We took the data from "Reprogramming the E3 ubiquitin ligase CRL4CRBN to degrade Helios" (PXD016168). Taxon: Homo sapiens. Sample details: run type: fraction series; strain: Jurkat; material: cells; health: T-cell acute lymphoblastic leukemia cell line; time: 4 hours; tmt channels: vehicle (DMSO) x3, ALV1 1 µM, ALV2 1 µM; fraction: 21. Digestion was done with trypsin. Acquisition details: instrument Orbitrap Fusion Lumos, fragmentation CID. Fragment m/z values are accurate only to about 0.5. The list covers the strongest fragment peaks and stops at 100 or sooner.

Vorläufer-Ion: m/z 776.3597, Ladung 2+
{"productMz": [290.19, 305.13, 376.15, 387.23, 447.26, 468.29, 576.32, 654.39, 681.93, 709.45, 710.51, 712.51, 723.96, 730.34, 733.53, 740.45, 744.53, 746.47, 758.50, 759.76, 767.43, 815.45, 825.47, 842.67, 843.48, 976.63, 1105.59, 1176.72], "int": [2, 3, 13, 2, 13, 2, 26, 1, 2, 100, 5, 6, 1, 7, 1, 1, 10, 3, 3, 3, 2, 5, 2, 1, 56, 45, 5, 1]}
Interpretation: (ac)-M(ox)DAAEPGLPPGPEGR - very high
Modified residues: acetylation on the N-terminus and oxidation on M1
Precursor error: +0.9 ppm
Explained intensity: 89%
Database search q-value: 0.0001
Protein: GEM-interacting protein (GMIP, Q9P107)
Species: Homo sapiens
Neutral mass: 1550.705 Da
Order not fixed by the main ion series: M1-D2, P6-G7, P9-R15
Identified fragments:
b2 305.13
b3 376.15
b4 447.26
b5 576.32
y7 709.45
y7 isotope 710.51
b7-H2O 712.51
b7 730.34
a8 815.45
b8-H2O 825.47
b8 843.48
y10 976.63
y11 1105.59